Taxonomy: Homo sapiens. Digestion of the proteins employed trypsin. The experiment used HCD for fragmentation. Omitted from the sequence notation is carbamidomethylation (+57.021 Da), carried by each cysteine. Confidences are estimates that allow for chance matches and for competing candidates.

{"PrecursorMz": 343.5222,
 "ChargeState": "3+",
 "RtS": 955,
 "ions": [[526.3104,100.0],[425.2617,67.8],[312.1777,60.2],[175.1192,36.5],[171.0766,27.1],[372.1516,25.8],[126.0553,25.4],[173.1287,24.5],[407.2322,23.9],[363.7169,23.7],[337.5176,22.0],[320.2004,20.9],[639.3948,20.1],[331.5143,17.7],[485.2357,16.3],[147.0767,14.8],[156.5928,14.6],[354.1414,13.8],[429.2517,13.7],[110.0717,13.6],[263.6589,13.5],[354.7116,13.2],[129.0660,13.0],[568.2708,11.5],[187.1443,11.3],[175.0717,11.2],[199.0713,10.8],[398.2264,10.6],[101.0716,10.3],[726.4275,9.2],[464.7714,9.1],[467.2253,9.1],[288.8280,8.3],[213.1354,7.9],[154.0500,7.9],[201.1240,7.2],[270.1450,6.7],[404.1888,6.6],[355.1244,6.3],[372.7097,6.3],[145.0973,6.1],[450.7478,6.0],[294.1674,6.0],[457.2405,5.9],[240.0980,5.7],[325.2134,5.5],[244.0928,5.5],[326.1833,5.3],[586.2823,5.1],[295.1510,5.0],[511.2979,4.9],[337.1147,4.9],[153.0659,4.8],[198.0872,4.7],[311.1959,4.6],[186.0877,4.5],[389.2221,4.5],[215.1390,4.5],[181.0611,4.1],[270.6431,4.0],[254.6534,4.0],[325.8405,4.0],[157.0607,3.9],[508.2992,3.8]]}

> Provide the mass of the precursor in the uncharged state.
1027.545 Da, where the mass equals 3 times (m/z − 1.00728).

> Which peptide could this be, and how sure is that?
1. QSSSLTLHR: high, 99%

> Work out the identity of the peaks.
a1 (101.0716), Imm-H (110.0717), int(SS-CO) (147.0767), y2++ (156.5928), int(SS-H2O) (157.0607), int(SL-CO) (173.1287), int(SS) (175.0717), y1 (175.1192), int(LT-CO) (187.1443), b2-H2O (198.0872), b2-NH3 (199.0713), int(SL) (201.1240), y3++ (213.1354), int(LT) (215.1390), y4-H2O++ (254.6534), y4++ (263.6589), y2-H2O (294.1674), y2-NH3 (295.1510), y5-H2O++ (311.1959), y2 (312.1777), y5++ (320.2004), p-H2O+++ (337.5176), y6-H2O++ (354.7116), y6++ (363.7169), b4-H2O (372.1516), y7-H2O++ (398.2264), y7++ (407.2322), y3 (425.2617), y8++ (450.7478), b5-H2O (485.2357), y4-H2O (508.2992), y4 (526.3104), b6-H2O (586.2823), y5 (639.3948), y6 (726.4275)

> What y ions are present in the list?
y1, y2, y3, y4, y5, y6, y7 and y8.